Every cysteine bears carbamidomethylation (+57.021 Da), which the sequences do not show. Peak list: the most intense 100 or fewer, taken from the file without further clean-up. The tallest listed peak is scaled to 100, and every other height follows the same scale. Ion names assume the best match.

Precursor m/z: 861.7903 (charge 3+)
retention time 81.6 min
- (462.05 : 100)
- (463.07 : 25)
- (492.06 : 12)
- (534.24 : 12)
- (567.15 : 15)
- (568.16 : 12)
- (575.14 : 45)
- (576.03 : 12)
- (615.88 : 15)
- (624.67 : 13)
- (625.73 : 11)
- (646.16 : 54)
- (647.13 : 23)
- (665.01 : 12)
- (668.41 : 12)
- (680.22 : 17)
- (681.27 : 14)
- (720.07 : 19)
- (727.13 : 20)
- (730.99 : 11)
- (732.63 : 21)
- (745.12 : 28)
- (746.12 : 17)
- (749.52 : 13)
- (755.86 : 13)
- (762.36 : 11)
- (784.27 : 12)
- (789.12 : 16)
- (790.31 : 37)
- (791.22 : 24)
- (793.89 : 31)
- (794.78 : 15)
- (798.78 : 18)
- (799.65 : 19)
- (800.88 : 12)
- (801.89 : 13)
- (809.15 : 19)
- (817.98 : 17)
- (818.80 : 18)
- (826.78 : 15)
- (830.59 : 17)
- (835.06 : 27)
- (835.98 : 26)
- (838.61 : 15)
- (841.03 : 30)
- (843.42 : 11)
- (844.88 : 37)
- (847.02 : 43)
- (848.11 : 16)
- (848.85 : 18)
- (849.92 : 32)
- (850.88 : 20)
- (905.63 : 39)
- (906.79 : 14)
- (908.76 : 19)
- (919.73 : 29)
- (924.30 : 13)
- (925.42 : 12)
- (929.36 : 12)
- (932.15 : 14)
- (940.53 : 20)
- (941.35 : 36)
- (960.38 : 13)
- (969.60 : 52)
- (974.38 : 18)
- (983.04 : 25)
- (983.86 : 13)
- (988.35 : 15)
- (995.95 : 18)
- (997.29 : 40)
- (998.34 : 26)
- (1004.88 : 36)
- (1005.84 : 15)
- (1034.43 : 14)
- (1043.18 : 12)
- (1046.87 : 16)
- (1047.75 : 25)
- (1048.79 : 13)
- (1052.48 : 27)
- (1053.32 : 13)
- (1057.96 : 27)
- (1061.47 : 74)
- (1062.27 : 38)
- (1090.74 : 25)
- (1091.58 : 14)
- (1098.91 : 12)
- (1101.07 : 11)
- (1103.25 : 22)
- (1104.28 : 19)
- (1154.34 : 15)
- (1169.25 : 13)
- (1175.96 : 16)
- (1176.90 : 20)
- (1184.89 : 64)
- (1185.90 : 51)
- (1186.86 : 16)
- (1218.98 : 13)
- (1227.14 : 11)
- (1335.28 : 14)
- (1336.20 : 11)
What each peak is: 462.05 = y3+ | 575.14 = y4+ | 646.16 = y5+ | 745.12 = y6+ | 983.04 = y17++ | 1046.87 = y18++ | 1184.89 = y20++ | 798.78 = b14++ | 919.73 = b16++ | 969.60 = b17++ | 1004.88 = b18++ | 1061.47 = b19++ | 1218.98 = b21++ | 624.67 = b11++ or y10++ | 668.41 = y11++ or b12++ | 463.07 = y3+ isotope | 576.03 = y4+ isotope | 647.13 = y5+ isotope | 746.12 = y6+ isotope
Sequence: TLYIKPPGNTYSFNELVALWEK (0.99)
Mods: none | Elemental formula: C123H183N27O34 | Calculated mass: 2582.3421 Da | Explained intensity: 30% | Observed mass: 2582.349 Da

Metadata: Untargeted LC-MS runs of samples labelled Opuntia (prickly pear cactus), in two groups coded E and EndoR that were acquired on different occasions. The peptides result from digestion with trypsin. The peptide ions were fragmented by CID. Fragment m/z values are accurate only to about 0.5.